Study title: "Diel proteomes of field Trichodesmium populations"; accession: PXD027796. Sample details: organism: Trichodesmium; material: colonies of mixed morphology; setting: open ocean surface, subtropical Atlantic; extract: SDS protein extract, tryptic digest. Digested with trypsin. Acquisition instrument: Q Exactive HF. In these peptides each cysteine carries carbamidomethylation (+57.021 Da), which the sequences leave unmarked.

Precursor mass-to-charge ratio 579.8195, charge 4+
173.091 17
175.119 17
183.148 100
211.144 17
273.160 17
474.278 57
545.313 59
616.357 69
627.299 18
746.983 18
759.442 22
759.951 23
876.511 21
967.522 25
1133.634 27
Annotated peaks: b2 (173.09); y1 (175.12); int PI-28 (183.15); int PI (211.14); y5^2 (273.16); y4 (474.28); y5 (545.31); y6 (616.36); int PIGTEE (627.30); y14^2 (759.44); y14^2+i (759.95); y8 (876.51); y18^2 (967.52); y10 (1133.63)
Matches: {"TAPIGTEELASLKEFIAAGNKR": "90%"}
Mods: none
Molecular formula: C102H170N28O33
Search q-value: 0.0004
Measured neutral mass: 2315.249 Da
Order not fixed by the main ion series: T1-A2, P3-I4, G5-E8, L9-L12, K13-E14, F15-I16, G19-K21